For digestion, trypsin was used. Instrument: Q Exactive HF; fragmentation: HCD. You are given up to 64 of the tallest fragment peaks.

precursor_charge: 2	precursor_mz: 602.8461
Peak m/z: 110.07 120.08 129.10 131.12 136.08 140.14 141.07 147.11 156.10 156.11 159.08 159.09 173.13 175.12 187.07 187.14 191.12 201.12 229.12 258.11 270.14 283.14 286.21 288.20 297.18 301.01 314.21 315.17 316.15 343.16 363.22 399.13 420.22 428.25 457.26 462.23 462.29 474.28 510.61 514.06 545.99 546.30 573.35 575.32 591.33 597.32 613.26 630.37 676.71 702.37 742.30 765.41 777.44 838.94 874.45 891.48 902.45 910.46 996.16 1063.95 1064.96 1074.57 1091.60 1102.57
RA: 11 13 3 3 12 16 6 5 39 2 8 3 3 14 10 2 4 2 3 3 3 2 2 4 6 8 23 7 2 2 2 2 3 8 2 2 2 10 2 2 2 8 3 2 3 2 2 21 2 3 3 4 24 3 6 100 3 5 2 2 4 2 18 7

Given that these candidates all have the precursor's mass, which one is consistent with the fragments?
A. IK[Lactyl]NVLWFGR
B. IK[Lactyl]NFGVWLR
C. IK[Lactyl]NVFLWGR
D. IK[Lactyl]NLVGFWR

Option B. How many b and y ions does each candidate match? 8 for A, 12 for B, 7 for C and 8 for D.

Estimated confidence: 90%
Explained peaks:
- y1, 175.12
- y2, 288.20
- y3, 474.28
- y4, 573.35
- y5, 630.37
- y6, 777.44
- y7, 891.48
- y8, 1091.60
- y8^2, 546.30
- b2, 314.21
- b3, 428.25
- b4, 575.32
- y3-NH3, 457.26
- y7-NH3, 874.45
- y8-NH3, 1074.57
- b2-NH3, 297.18
- a2, 286.21
- internal K[Lactyl]N, 315.17
- internal K[Lactyl]NF, 462.23
- immonium F, 120.08
- immonium W, 159.09